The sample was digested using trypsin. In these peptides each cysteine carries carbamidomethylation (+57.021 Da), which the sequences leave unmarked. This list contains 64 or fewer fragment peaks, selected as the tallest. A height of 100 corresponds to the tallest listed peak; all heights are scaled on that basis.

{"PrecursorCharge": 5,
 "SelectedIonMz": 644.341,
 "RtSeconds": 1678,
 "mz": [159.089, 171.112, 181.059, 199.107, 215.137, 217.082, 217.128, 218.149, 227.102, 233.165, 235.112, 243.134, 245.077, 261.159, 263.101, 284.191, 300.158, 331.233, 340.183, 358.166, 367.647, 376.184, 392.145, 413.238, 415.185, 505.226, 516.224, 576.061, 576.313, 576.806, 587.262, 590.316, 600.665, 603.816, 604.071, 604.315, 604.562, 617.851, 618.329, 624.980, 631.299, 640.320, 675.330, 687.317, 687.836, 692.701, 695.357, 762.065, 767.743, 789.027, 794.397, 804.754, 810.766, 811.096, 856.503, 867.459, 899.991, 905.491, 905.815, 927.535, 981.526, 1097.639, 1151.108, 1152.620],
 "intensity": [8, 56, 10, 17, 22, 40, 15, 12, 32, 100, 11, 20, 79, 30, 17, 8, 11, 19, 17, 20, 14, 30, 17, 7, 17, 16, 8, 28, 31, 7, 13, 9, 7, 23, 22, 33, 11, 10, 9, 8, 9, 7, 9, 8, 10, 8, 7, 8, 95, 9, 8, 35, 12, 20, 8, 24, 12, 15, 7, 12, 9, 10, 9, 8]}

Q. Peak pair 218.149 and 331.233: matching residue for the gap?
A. A difference of 113.084 is observed; it matches leucine or isoleucine (L/I), residue mass 113.084.

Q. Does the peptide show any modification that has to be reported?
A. No modifications to list.

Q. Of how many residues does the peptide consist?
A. Number of residues: 29.

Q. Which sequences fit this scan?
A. LFDELGIEPEIYHLNEAHGLAAAFHVLAK
Confidence in the match: 0.99
Runners-up: none found

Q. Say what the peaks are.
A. y2 218.149; a2 233.165; b2 261.159; y3 331.233; int IEP 340.183; b3 376.184; int FDE 392.145; int ELGI 413.238; b4 505.226; y12(2+) 617.851; b6 675.330; y21(3+) 767.743; y22(3+) 810.766; y22(3+) 13C 811.096; y8 856.503; y24(3+) 867.459; y17(2+) 899.991; y9 927.535; y18(2+) 981.526; y11 1097.639; y21(2+) 1151.108

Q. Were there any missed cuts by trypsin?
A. None were missed.